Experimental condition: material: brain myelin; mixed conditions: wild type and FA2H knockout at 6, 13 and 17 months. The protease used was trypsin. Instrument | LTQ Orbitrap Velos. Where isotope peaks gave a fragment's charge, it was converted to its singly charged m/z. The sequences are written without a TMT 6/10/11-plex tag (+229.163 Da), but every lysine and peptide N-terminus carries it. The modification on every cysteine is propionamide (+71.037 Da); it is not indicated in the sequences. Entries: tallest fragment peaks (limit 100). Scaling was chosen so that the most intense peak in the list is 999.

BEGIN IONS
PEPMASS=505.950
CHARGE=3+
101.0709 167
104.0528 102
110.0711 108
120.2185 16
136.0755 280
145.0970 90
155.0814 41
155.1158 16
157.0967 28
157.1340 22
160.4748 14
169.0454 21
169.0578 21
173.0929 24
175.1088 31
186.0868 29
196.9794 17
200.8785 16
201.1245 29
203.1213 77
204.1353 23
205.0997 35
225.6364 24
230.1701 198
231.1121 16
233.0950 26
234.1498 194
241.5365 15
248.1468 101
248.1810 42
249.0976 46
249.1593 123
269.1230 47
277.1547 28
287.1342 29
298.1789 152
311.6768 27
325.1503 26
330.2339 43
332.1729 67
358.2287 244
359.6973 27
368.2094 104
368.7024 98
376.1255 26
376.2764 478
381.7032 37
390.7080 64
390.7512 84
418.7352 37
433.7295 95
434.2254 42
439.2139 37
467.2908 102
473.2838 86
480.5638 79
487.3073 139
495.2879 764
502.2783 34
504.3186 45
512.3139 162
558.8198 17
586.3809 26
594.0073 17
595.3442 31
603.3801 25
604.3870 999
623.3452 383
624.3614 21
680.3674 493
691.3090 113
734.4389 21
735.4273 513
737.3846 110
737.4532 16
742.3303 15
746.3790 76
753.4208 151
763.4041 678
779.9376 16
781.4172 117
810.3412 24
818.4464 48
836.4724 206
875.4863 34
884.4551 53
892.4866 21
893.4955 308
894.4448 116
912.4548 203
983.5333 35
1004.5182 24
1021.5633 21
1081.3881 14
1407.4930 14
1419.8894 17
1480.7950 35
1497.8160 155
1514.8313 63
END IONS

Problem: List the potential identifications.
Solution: QHQGTMVEK [confident]

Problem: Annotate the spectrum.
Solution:
| m/z | ion |
|---|---|
| 604.3870 | y3 |
| 495.2879 | b2 |
| 763.4041 | b5-H2O |
| 735.4273 | y4 |
| 680.3674 | b4 |
| 376.2764 | y1 |
| 623.3452 | b3 |
| 893.4955 | y6 |
| 358.2287 | b1 |
| 836.4724 | y5 |
| 912.4548 | b6 |
| 230.1701 | intact tag |
| 101.0709 | immonium Q |
| 753.4208 | a5 |
| 487.3073 | y2-H2O |
| 781.4172 | b5 |
| 894.4448 | b6-H2O |
| 110.0711 | immonium H |
| 104.0528 | immonium M |
| 467.2908 | a2 |
| 248.1468 | b2++ |
| 332.1729 | b4-NH3++ |
| 884.4551 | a6 |
| 269.1230 | QGT-H2O internal |
| 330.2339 | a1 |
| 205.0997 | TM-CO internal |
| 875.4863 | y6-H2O |
| 502.2783 | y7-H2O++ |
| 186.0868 | QG internal |
| 287.1342 | QGT internal |
| 586.3809 | y3-H2O |
| 233.0950 | TM internal |
| 1021.5633 | y7 |